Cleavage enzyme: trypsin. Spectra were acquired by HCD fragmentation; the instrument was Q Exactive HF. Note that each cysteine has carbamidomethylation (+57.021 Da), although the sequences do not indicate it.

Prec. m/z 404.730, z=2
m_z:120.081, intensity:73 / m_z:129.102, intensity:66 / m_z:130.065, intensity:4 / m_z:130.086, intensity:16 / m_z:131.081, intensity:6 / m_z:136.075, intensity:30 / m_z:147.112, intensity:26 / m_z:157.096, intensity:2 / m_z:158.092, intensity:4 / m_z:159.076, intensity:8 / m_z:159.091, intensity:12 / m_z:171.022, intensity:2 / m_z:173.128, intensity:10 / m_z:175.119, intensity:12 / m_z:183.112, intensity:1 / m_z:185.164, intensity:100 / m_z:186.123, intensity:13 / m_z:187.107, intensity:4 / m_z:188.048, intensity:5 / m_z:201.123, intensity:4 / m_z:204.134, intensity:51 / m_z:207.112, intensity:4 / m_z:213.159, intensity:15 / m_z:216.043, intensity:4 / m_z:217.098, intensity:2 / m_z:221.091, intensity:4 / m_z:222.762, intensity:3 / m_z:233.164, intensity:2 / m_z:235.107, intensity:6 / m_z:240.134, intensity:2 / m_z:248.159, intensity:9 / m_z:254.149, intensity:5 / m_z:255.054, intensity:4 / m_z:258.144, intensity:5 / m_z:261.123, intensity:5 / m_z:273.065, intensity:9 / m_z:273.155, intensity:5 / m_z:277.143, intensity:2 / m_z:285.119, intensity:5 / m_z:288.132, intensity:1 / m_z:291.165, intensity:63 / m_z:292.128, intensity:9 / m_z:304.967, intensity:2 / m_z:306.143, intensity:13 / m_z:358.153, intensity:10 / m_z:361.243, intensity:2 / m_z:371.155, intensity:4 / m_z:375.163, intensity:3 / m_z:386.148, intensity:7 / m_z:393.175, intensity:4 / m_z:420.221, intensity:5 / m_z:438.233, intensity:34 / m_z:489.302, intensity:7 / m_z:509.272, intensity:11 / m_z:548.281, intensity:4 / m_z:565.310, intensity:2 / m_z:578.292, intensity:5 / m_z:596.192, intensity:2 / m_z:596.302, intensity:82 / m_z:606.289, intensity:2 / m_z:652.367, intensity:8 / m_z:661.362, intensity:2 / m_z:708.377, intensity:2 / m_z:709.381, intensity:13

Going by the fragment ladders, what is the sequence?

The neutral mass is 807.445 Da for the 2+ precursor at m/z 404.730.

y series from the C-terminal end, starting value H2O + H+ (19.018):
y1 147.112: +128.094 = K
y2 204.134: +57.022 = G
y3 291.165: +87.031 = S
y4 438.233: +147.068 = F
y5 509.272: +71.039 = A
y6 596.302: +87.030 = S
y7 709.381: +113.079 = L/I
MH+ - last y ion: 99.07 = V

The matched peptide reads VISAFSGK and has a calculated mass of 807.449 Da. Note that the steps do not separate L from I.

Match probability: 99%
Peaks accounted for:
- y1+, 147.112
- y2+, 204.134
- y3+, 291.165
- y4+, 438.233
- y5+, 509.272
- y6+, 596.302
- y7+, 709.381
- b2+, 213.159
- y1-H2O+, 129.102
- y1-NH3+, 130.086
- y2-H2O+, 186.123
- y2-NH3+, 187.107
- y3-H2O+, 273.155
- y4-H2O+, 420.221
- y6-H2O+, 578.292
- a2+, 185.164
- internal SA-CO, 131.081
- internal SA, 159.076
- internal IS-CO, 173.128
- internal IS-H2O, 183.112
- internal IS, 201.123
- internal FS-CO, 207.112
- internal FS-H2O, 217.098
- internal FS, 235.107
- internal SAF-H2O, 288.132
- internal FSG, 292.128
- internal SAF, 306.143
- internal SAFS, 393.175
- F immonium, 120.081